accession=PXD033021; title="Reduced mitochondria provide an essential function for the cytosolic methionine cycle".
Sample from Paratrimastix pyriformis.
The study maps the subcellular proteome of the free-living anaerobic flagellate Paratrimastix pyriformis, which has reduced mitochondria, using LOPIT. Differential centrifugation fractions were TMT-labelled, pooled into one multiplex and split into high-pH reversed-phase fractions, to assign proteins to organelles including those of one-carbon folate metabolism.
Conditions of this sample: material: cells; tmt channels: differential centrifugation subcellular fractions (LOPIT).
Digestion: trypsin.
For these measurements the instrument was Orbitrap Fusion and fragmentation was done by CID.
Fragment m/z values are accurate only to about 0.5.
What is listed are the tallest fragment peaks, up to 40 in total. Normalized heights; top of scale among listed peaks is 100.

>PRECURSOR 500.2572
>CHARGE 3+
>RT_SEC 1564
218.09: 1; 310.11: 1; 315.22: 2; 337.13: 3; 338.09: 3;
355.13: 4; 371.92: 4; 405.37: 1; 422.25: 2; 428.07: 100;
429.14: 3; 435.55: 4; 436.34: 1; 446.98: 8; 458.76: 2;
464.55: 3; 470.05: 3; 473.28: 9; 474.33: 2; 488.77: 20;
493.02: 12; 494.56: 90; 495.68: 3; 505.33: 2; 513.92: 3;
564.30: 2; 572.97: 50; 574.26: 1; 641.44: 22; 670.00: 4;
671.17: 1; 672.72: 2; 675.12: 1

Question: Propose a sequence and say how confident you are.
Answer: C[+57.0215]GHC[+57.0215]NQLRPK[+229.1629]
Confidence: secure, 99%

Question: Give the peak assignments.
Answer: [(355.13, "b3"), (371.92, "y4++"), (428.07, "y8+++"), (473.28, "y2"), (474.33, "y2 isotope"), (493.02, "y6++"), (494.56, "prec-H2O+++"), (513.92, "b8++"), (572.97, "y7++"), (641.44, "y8++"), (670.00, "y9++")]

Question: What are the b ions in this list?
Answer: b3 and b8.

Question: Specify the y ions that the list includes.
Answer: y2, y4, y6, y7, y8 and y9.

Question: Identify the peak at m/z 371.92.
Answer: m/z 371.92 corresponds to y4++, i.e. the last 4 residues (LRPK), charge 2+.